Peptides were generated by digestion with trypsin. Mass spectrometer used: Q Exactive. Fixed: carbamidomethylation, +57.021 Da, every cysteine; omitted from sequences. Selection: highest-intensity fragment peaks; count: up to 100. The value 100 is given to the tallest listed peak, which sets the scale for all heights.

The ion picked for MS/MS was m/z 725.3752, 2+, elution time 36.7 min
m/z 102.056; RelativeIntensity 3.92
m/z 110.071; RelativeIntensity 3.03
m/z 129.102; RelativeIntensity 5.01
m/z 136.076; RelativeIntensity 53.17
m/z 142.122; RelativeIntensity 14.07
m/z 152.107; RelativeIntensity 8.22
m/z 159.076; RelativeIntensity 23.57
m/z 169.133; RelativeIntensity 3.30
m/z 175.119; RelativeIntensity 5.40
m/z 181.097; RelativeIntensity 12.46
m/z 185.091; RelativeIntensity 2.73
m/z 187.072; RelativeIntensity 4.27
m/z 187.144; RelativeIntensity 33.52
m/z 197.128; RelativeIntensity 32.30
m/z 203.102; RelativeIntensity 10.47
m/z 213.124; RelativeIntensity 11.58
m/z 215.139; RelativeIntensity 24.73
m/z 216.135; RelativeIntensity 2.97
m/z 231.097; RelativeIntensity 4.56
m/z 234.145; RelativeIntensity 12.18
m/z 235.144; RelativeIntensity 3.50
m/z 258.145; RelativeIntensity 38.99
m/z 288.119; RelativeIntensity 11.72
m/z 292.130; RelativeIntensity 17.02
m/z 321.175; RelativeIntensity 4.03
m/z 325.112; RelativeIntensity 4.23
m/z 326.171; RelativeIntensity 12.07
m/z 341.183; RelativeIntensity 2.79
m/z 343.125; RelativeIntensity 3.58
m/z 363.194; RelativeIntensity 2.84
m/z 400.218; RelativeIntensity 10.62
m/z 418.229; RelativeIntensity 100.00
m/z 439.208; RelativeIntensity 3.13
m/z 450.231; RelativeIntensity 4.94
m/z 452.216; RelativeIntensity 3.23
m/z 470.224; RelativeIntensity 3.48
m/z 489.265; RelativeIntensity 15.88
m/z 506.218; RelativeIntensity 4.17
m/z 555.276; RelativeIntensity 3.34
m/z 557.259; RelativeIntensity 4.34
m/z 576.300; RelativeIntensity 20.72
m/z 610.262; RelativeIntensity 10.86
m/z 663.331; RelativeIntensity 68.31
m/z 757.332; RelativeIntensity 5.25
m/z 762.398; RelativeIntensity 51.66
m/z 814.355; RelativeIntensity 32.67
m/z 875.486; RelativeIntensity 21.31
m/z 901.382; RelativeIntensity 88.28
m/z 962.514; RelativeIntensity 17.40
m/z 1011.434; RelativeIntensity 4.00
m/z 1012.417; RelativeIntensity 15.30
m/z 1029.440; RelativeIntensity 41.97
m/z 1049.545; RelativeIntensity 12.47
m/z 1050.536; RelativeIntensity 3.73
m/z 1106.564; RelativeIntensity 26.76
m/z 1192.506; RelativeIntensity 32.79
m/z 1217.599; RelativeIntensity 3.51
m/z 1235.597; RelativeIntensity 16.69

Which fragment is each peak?
102.056 [imm E], 129.102 [y1-H2O], 159.076 [internal SA], 185.091 [internal PS], 187.072 [internal EG], 187.144 [a2], 197.128 [b2-H2O], 203.102 [internal TE-CO], 215.139 [b2], 216.135 [y2-H2O], 231.097 [internal TE], 234.145 [y2], 288.119 [internal TEG], 321.175 [y3], 326.171 [b3-H2O], 400.218 [y4-H2O], 418.229 [y4], 470.224 [b5-H2O], 489.265 [y5], 557.259 [b6-H2O], 576.300 [y6], 663.331 [y7], 762.398 [y8], 875.486 [y9], 962.514 [y10], 1049.545 [y11], 1106.564 [y12], 1217.599 [y13-H2O], 1235.597 [y13]

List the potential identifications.
- LTEGSSLVSSAPSSK, 0.99

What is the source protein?
Ig-like domain-containing protein (DPMN_093215, A0A9D4R1N1), residues 68 to 82.

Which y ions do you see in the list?
y2, y3, y4, y5, y6, y7, y8, y9, y10, y11, y12 and y13.

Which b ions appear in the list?
b2.

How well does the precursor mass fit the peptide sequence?
A theoretical m/z of 725.3752 puts the error at 0.0 ppm.